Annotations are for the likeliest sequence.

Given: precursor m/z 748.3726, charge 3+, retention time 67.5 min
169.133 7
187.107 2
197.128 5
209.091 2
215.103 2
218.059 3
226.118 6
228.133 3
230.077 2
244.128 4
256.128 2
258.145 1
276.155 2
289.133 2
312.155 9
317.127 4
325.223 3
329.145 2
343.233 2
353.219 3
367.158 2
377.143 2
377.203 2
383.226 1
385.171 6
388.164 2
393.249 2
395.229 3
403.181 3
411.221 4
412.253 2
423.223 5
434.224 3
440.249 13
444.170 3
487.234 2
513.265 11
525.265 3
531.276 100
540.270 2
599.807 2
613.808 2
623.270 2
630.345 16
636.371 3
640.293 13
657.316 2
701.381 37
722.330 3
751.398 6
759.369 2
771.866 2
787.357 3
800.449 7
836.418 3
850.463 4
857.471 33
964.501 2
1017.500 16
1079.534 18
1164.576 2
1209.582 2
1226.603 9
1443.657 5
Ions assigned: 276.155 (y2 +EK); 377.203 (y3 +T); 434.224 (y4 +G); 531.276 (y5 +P); 630.345 (y6 +V); 701.381 (y7 +A); 800.449 (y8 +V); 857.471 (y9 +G); 1017.500 (y10 +C(cam)); 1164.576 (y11 +F); 244.128 (b2 +DK); 440.249 (b4 +PV); 636.371 (b6 +PV); 751.398 (b7 +D); 850.463 (b8 +V); 964.501 (b9 +N); 1079.534 (b10 +D); 540.270 (b10++); 1226.603 (b11 +F); 613.808 (b11++); 1443.657 (b13 +C(cam)G); 722.330 (b13++); 771.866 (b14++ +V); 258.145 (y2-H2O); 513.265 (y5-H2O); 226.118 (b2-H2O); 423.223 (b4-NH3); 1209.582 (b11-NH3); 412.253 (a4); 169.133 (PV-CO internal); 187.107 (VD-CO internal); 197.128 (PV internal); 215.103 (VD internal); 218.059 (C(cam)G internal); 228.133 (GVA internal); 230.077 (ND internal); 256.128 (PGT internal); 312.155 (PVD internal); 317.127 (C(cam)GV internal); 325.223 (KPV internal); 329.145 (DVN internal); 377.143 (NDF internal); 385.171 (PGTE internal); 388.164 (C(cam)GVA internal); 393.249 (PVPV internal); 411.221 (VPVD internal); 444.170 (DVND internal); 525.265 (PVDVN internal); 640.293 (PVDVND internal)
Call: DKPVPVDVNDFC(cam)GVAVPGTEK, almost certain, 99%
Modifications: carbamidomethylation on C12 | Elemental formula: C98H155N25O33S | Precursor mass error: +0.9 ppm | Matched intensity: 92% | Backbone bonds with an ion: 16 of 20 | From protein: Peptidase S1 domain-containing protein (100114610, A0A7M7IQW6) | Order taken from the database: D1-K2, P3-V4, P5-V6, E20-K21

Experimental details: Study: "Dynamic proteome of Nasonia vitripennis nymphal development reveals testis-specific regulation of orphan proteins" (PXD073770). Species: Nasonia vitripennis. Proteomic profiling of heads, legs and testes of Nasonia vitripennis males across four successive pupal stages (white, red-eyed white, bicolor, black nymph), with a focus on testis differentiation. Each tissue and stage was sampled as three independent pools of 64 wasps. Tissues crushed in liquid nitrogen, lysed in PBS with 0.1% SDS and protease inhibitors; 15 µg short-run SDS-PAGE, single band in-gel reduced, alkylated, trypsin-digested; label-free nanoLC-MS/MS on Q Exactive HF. Protease: trypsin. The instrument was Q Exactive HF.